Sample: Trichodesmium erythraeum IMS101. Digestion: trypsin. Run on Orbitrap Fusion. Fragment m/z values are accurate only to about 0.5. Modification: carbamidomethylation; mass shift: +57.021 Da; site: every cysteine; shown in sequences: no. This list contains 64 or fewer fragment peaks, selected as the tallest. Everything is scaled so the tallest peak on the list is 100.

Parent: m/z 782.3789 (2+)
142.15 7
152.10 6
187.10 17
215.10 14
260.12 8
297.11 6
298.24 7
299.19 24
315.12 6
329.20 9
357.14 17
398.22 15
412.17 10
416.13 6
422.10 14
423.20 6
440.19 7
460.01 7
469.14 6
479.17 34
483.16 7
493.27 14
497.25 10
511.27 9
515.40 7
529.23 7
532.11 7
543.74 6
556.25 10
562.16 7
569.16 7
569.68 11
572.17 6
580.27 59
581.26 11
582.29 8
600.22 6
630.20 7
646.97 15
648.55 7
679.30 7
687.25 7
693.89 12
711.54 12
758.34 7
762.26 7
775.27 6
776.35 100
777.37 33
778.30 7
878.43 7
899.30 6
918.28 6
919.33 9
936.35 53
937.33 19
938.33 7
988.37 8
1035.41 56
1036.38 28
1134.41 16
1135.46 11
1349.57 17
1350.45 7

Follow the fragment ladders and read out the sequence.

A precursor at m/z 782.3789 with charge 2+ means a neutral mass of 1562.743 Da.

y ions read from the C-terminal end; the starting point is water plus a proton (19.018):
y(n) 422.10: +403.08 = a gap that this step does not resolve
y(n) 479.17: +57.07 = G
y(n) 580.27: +101.10 = T
y(n) 679.30: +99.03 = V
y(n) 776.35: +97.05 = P
y(n) 936.35: +160.00 = C(+57.02)
y(n) 1035.41: +99.06 = V
y(n) 1134.41: +99.00 = V
y(n) 1349.57: +215.16 = a gap that fits K/Q + S, or N + T (order open)
Delta (MH+ - last y): 214.18 = a gap that fits D + V, or L/I + T (order open)

b ions, from the N-terminus, starting at a proton (1.007):
b2 215.10: +214.09 = a gap that fits D + V, or L/I + T (order open)
b(n) 329.20: +114.10 = tentatively N, or G + G
b(n) 529.23: +200.03 = a gap that fits A + E, or L/I + S, or T + V (order open)

Given the precursor mass, the b ion at 329.20 and the y ion at 1134.41 break bonds that are 101.15 apart: T

These steps get as far as <214.09><114.10>TVVCPVTG<403.08>, leaving the gaps open.

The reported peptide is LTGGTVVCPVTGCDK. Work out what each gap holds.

214.09 Da is LT, whose residues add up to 214.132.
114.10 Da is GG, whose residues add up to 114.043.
403.08 Da is C(cam)DK, whose residues add up to 403.153.
Whole peptide: calculated 1562.743 Da, measured 1562.743.

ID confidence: 99%
Peak annotations:
187.10,a2
215.10,b2
329.20,b4
412.17,b5-H2O
422.10,y3
479.17,y4
511.27,b6-H2O
529.23,b6
562.16,y5-H2O
580.27,y5
581.26,y5 13C
646.97,y12 2+
679.30,y6
758.34,y7-H2O
776.35,y7
777.37,y7 13C
918.28,y8-H2O
919.33,y8-NH3
936.35,y8
937.33,y8 13C
1035.41,y9
1036.38,y9 13C
1134.41,y10
1135.46,y10 13C
1349.57,y13
1350.45,y13 13C